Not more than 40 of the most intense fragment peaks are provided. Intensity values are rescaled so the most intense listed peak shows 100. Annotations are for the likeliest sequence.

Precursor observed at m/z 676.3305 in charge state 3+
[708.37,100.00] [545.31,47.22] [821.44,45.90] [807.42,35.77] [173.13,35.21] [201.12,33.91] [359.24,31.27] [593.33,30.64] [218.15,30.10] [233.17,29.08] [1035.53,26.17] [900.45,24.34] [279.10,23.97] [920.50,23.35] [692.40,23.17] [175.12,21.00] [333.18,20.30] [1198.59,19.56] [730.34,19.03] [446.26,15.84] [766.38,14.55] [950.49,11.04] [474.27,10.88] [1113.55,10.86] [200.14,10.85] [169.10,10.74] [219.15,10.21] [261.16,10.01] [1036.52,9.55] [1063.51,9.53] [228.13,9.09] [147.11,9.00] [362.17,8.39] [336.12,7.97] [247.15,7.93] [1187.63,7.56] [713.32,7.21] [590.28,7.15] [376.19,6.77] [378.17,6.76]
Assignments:
ion	m/z
y7	807.42
a2	173.13
b2	201.12
y5	593.33
y2	218.15
int. FI-CO	233.17
y9	1035.53
int. YD	279.10
y8	920.50
y6	692.40
y3	333.18
y10	1198.59
b8	730.34
y4	446.26
y2-H2O	200.14
int. VF-CO	219.15
int. FI	261.16
int. GAV	228.13
y1	147.11
int. DVF	362.17
int. VF	247.15
b8-NH3	713.32
int. FID	376.19
int. VYD	378.17
Peptide: SLQSDAGAVYDIDVFIDAK (90%)
Modifications: none
Calculated monoisotopic mass: 2025.9895 Da
Matched intensity: 55%
Bond coverage: 12 of 18
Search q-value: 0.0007
Observed mass: 2025.970 Da
Order not shown by the fragments: S1-L2, Q3-A8

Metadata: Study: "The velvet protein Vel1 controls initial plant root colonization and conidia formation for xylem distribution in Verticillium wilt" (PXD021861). The sample under study is from Verticillium dahliae JR2. Recorded for this sample: strain: JR2; material: mycelium; medium: potato dextrose medium; time: 72 h growth; extract: GFP-Trap affinity pull-down. Proteins were subjected to digestion with trypsin. The experiment used Q Exactive HF as its mass spectrometer. Peaks come from MaxQuant's processed lists, in which most multiply charged fragments are given as 1+.